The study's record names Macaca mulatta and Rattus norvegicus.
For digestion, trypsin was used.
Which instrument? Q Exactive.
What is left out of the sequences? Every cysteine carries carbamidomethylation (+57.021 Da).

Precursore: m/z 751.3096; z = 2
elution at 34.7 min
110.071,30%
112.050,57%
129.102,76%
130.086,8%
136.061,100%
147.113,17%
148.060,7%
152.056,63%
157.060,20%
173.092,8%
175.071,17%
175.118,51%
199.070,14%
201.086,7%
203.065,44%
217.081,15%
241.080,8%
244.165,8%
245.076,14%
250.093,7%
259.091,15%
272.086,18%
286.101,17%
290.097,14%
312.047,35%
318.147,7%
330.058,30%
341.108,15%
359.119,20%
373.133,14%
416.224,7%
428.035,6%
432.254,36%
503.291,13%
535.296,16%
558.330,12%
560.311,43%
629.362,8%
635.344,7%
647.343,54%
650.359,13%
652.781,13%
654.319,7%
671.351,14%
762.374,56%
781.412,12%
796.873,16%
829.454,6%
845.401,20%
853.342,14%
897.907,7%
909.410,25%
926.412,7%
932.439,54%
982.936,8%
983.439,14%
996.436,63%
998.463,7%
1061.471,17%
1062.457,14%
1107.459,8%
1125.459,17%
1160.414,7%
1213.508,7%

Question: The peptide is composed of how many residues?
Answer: Number of residues: 15.

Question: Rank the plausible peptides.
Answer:
1) SDSSESM[Oxidation]DSGAGSIR | 99%

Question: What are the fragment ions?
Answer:
175.118 y1 +R
432.254 y4 +GSI
503.291 y5 +A
560.311 y6 +G
647.343 y7 +S
762.374 y8 +D
909.410 y9 +M[Oxidation]
996.436 y10 +S
203.065 b2 +SD
290.097 b3 +S
845.401 y9-CH4SO
932.439 y10-CH4SO
1107.459 y11-H2O
272.086 b3-H2O
359.119 b4-H2O
175.071 a2

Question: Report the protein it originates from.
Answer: ATPase inhibitor, mitochondrial (Atp5if1, Q03344, Rattus norvegicus), residues 27 to 41 (not unique: other genes encoding it, 1).